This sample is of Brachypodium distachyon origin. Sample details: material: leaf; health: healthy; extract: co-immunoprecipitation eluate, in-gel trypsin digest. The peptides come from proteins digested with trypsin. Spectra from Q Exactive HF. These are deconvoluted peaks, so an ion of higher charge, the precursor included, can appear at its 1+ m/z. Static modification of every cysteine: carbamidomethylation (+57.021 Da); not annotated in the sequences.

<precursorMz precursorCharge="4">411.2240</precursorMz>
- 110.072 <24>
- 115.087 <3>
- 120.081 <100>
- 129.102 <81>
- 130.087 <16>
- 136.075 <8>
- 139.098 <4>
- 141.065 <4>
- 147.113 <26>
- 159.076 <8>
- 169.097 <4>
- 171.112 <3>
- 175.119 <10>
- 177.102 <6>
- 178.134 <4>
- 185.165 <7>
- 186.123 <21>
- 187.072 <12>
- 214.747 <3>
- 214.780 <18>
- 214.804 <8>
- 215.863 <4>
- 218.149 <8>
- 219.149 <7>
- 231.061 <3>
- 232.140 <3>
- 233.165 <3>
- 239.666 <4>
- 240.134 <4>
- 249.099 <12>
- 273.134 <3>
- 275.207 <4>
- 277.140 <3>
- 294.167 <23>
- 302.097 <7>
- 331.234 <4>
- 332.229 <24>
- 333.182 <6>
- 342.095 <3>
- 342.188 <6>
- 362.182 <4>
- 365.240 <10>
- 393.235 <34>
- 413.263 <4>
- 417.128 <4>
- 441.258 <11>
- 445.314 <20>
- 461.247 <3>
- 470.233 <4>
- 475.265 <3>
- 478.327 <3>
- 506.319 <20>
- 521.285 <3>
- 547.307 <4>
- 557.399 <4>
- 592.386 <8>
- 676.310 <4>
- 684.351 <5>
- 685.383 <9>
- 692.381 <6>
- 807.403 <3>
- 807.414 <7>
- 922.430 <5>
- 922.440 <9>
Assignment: RHVIGEDDQFIGKK
Match probability: 0.99
Precursor error: +2.1 ppm; Backbone bonds with an ion: 11 of 13; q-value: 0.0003; Source protein: Triosephosphate isomerase (LOC100829343, I1IS83); Location: 146-159; Taxon: Brachypodium distachyon; Order not fixed by the main ion series: R1-H2, G5-E6
Fragment matches: 110.072 is immonium H, 120.081 is immonium F, 129.102 is y(1)-H2O, 130.087 is y(1)-NH3, 147.113 is y(1), 159.076 is internal GE-CO, 171.112 is internal IG, 186.123 is internal GK, 187.072 is internal GE, 231.061 is internal DD, 275.207 is y(2), 277.140 is b(2)-NH3, 294.167 is b(2), 302.097 is internal GED, 332.229 is y(3), 365.240 is a(3), 393.235 is b(3), 417.128 is internal GEDD, 445.314 is y(4), 478.327 is a(4), 506.319 is b(4), 592.386 is y(5), 692.381 is b(6), 807.414 is b(7), 922.440 is b(8)